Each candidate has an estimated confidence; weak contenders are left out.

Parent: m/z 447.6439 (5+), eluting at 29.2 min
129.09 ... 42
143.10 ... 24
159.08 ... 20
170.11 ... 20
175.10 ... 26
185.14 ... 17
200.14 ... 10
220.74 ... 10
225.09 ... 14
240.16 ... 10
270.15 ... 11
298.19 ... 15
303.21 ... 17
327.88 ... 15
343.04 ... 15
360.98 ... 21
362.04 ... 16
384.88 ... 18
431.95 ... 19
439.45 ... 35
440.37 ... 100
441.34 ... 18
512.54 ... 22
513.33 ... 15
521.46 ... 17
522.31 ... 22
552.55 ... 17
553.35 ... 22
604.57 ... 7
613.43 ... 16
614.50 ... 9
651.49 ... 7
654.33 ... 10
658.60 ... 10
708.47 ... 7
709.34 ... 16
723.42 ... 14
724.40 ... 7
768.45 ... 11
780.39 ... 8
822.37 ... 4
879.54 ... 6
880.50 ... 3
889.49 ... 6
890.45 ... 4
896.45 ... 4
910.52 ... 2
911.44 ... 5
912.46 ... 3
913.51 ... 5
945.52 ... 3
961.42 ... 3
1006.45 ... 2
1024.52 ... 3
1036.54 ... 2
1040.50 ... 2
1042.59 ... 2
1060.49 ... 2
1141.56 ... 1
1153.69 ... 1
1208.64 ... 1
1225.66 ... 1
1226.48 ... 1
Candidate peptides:
1. WKELEMHSLALQNTLHKR, secure, 99%
Calculated monoisotopic mass: 2233.1790 Da; Share of listed intensity explained: 46%; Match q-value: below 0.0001; Organism: Mus musculus; Precursor neutral mass: 2233.183 Da; Residues the ladder does not order: W1-M6, H7-S8
Peaks accounted for: 159.08 (imm W), 175.10 (y1+), 220.74 (y3++), 298.19 (b2-NH3+), 303.21 (y2+), 327.88 (y5++), 360.98 (y9+++), 384.88 (y6++), 440.37 (y3+), 441.34 (y3+ M+1), 521.46 (b8++), 553.35 (y4+), 613.43 (b10++), 654.33 (y5+), 709.34 (y12++), 768.45 (y6+), 879.54 (y7-NH3+), 880.50 (y7-NH3+ M+1), 896.45 (y7+), 1225.66 (b10+)

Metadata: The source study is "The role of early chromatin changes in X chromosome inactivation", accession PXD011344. Organism: Mus musculus. Sample conditions: strain: TX1072 female embryonic stem cell line or derived clone; material: embryonic stem cell nuclear extract; extract: anti-FLAG immunoprecipitation, on-bead digest. Enzymatic digestion was performed using trypsin. The mass spectrometer used was Orbitrap Fusion, with HCD as the fragmentation method. The fragment scans are low resolution (about ±0.5 m/z).